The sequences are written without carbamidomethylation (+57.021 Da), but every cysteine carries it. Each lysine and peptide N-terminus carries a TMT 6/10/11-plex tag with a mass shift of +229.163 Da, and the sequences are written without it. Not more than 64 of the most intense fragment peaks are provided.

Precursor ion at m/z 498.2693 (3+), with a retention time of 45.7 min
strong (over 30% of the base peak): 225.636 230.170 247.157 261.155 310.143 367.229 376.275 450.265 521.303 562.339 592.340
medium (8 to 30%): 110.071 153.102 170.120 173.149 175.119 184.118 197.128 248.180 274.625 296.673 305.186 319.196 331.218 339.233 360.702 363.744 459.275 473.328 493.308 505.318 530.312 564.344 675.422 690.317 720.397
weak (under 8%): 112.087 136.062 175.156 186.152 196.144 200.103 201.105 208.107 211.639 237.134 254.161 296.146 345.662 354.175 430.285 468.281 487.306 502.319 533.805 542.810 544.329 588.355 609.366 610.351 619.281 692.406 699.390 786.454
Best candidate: HT(ph)AAQLGEK
Conf.: high, 99%
Modified residues: phosphorylation on T2; Formula: C56[13C]8H108N15[15N]2O21P; Precursor error: +0.6 ppm; Matched intensity: 64%; Cleavages seen: 8 of 8; Measured neutral mass: 1491.786 Da; Order taken from the database: none
Fragment assignments:
110.071  H immonium
184.118  b1++
200.103  int(AQ)
225.636  b2-H3PO4++
230.170  tag ion
261.155  b3-H3PO4++
274.625  b2++
296.673  b4-H3PO4++
310.143  b3++
339.233  a1
345.662  b4++
360.702  b5-H3PO4++
367.229  b1
376.275  y1
450.265  b2-H3PO4
487.306  y2-H2O
505.318  y2
521.303  b3-H3PO4
544.329  y3-H2O
562.339  y3
592.340  b4-H3PO4
619.281  b3
675.422  y4
690.317  b4
720.397  b5-H3PO4
786.454  y5-NH3

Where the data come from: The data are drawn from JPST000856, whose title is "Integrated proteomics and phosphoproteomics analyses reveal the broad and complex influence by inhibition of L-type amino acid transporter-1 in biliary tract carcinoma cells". The specimen is from Homo sapiens. Proteins were proteolysed with trypsin. Data were collected on Q Exactive.